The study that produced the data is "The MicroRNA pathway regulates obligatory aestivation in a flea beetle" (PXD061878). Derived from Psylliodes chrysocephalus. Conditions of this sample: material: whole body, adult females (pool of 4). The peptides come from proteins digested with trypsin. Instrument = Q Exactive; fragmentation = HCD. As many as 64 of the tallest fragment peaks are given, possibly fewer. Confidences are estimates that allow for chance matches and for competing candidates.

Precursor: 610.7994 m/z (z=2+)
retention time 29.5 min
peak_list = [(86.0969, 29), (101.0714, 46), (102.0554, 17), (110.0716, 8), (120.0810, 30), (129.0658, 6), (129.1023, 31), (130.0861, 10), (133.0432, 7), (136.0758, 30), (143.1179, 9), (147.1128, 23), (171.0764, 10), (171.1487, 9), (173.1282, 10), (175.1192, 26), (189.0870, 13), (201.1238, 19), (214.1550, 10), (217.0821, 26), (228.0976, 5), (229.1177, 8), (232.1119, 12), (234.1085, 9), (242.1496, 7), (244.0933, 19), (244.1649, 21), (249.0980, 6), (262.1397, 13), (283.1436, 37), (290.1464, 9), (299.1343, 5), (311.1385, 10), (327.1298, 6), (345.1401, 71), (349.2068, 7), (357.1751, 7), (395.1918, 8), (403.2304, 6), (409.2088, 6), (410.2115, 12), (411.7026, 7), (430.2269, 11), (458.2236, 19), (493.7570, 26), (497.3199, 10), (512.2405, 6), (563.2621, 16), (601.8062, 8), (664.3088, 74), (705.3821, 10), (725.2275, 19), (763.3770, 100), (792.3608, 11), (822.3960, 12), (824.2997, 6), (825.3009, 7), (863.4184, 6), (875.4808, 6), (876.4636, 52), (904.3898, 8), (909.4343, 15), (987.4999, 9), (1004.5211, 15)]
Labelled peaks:
175.1192	y1
290.1464	y2
403.2304	y3
563.2621	y4
664.3088	y5
763.3770	y6
876.4636	y7
1004.5211	y8
217.0821	b2
345.1401	b3
458.2236	b4
987.4999	y8-NH3
493.7570	y8-H2O++
327.1298	b3-H2O
189.0870	a2
430.2269	a4
173.1282	internal-VT-CO
201.1238	internal-VT
214.1550	internal-QI-CO
229.1177	internal-LD
242.1496	internal-QI
244.0933	internal-DQ
357.1751	internal-DQI
86.0969	imm L/I
101.0714	imm Q
133.0432	imm C(cam)
Putative peptide: TDQIVTC(+57.02)LDR
Est. probability: 99%
Modified residues: carbamidomethylation on C7; Elemental formula: C49H85N15O19S; Cleavages seen: 8 of 9; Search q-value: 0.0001; Residues the ladder does not order: T1-D2